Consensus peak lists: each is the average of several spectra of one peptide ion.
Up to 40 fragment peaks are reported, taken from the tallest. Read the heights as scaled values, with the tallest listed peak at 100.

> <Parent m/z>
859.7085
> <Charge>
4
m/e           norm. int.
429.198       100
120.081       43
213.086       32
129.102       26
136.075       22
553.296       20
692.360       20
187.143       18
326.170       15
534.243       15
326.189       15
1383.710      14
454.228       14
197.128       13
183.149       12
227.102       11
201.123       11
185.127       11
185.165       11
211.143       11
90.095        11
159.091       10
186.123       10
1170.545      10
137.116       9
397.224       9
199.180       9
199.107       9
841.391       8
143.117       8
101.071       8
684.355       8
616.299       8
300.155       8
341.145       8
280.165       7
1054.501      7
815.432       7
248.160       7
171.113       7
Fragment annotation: y2 +TK 248.16 | y6 815.43 | y11 1383.71 | y11 2+ 692.36 | b10 1170.55 | y1-H2O 129.10 | b6-H2O 684.36 | int(PDI) 326.17 | int(QPD) 341.15 | int(QPDI) 454.23 | immonium Q 101.07 | immonium F 120.08 | immonium Y 136.08
Rank 1: C[Pyro-carbamidomethyl]LFGKLQQPDIVETLITLPETQLKEYFTK
Confidence in the match: 60%
Not ruled out: anything else, 40%

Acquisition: This one is from Escherichia coli. Fragmentation by HCD.